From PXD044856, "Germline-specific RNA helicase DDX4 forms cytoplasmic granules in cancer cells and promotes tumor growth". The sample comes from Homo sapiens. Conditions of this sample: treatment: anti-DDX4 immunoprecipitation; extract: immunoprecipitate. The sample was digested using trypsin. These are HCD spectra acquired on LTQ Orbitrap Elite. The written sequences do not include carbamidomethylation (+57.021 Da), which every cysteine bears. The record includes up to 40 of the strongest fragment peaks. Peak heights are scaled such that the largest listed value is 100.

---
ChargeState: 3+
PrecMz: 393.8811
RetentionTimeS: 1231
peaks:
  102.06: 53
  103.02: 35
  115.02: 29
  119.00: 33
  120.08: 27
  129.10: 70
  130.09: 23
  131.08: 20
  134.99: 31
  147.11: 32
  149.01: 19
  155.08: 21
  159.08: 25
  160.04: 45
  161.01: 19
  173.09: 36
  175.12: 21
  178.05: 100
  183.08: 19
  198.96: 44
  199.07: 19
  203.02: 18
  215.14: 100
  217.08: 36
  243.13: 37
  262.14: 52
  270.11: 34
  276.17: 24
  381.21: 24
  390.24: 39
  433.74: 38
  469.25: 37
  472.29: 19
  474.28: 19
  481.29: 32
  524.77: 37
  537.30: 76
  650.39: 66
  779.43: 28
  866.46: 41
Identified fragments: y(1) +K at 147.11, y(2) +D at 262.14, y(3) +K at 390.24, y(4) +F at 537.30, y(5) +L at 650.39, y(6) +E at 779.43, y(7) +S at 866.46, y(7)(2+) at 433.74, y(8)(2+) +A at 469.25, b(2) +LE at 243.13, y(1)-18 at 129.10, y(1)-17 at 130.09, y(6)-18(2+) at 381.21, y(9)-18(2+) at 524.77, a(2) at 215.14, int. AS-28 at 131.08, int. AS at 159.08, int. SE-18 at 199.07, int. SE at 217.08, int. FK at 276.17, E immonium at 102.06, F immonium at 120.08
Plausible peptides:
#1 LEASELFKDK (99%)
Modifications: none
Calculated mass: 1178.6183 Da
Bond coverage: 8 of 9
Taxon: Homo sapiens
Residues whose order the peaks leave open: L1-E2